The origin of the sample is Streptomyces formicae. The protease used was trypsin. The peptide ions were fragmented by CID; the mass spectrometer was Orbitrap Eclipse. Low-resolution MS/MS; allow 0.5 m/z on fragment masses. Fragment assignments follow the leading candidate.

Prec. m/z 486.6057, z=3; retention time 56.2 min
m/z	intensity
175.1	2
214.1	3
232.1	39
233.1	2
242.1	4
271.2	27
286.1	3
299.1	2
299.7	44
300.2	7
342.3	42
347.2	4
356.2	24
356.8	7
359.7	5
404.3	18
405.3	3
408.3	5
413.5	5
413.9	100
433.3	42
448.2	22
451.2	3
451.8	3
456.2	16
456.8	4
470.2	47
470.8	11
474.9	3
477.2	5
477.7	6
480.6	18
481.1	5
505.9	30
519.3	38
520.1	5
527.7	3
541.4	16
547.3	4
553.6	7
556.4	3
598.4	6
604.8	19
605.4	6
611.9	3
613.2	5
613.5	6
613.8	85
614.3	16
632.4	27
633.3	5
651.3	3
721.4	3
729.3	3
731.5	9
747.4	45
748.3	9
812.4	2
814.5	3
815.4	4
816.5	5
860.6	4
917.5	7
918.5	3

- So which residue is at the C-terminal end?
  R, that is, arginine.

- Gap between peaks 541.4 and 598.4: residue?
  A residue mass of 57.0, that of glycine (G), matches the observed gap of 57.0.

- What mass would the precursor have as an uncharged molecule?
  1456.795 Da, calculated as (m/z − 1.00728) × 3.

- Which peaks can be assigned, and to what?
  175.1,y1 +R
232.1,y2 +G
347.2,y3 +D
448.2,y4 +T
519.3,y5 +A
632.4,y6 +L
747.4,y7 +D
860.6,y8 +I
917.5,y9 +G
527.7,y10 2+ +H
404.3,b1 +[TMTpro]-V
541.4,b2 +H
271.2,b2 2+
598.4,b3 +G
299.7,b3 2+
356.2,b4 2+ +I
413.9,b5 2+ +D
470.2,b6 2+ +L
505.9,b7 2+ +A
556.4,b8 2+ +T
613.8,b9 2+ +D
729.3,y7-H2O
604.8,b9-H2O 2+
480.6,precursor-H2O 3+
405.3,b1 13C
520.1,y5 13C
633.3,y6 13C
748.3,y7 13C
918.5,y9 13C

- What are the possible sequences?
  [TMTpro]-VHGIDLATDGR, 0.99